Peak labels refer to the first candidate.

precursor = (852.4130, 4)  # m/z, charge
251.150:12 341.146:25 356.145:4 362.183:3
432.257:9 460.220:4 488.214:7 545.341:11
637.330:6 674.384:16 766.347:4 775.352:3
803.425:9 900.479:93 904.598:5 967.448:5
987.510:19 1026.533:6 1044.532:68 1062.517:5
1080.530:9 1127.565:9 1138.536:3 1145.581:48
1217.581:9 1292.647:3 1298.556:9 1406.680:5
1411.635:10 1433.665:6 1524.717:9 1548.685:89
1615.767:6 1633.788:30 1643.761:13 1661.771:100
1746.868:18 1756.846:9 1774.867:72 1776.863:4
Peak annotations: y4 (432.257) | y5 (545.341) | y6 (674.384) | y7 (803.425) | y8 (900.479) | y9 (987.510) | y10 (1044.532) | y11 (1145.581) | y12 (1292.647) | y13 (1406.680) | b2 (251.150) | b6 (637.330) | b10 (967.448) | b11 (1080.530) | b12 (1217.581) | b14 (1433.665) | b15 (1548.685) | b16 (1661.771) | b17 (1774.867) | y11-H2O (1127.565) | y15-NH3 (1615.767) | b3-H2O (362.183) | b11-H2O (1062.517) | b16-H2O (1643.761) | b17-H2O (1756.846) | a16 (1633.788) | a17 (1746.868) | internal-PEN (341.146) | internal-PEE (356.145) | internal-PENF (488.214)
Interpretation: HIESGIGGESIHTDDLIPENFTGSPEEISAVR (0.99)
Modified residues: none
Formula: C146H228N40O54
Cleavages seen: 19 of 31
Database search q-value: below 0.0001
Neutral mass: 3405.623 Da
Residues whose order the peaks leave open: H1-I2, E3-I6, G7-S10, T13-D14, P18-E19, S29-R32

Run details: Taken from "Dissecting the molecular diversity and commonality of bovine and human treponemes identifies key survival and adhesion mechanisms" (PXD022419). Protease for the digest: trypsin. Mass spectrometer: Q Exactive.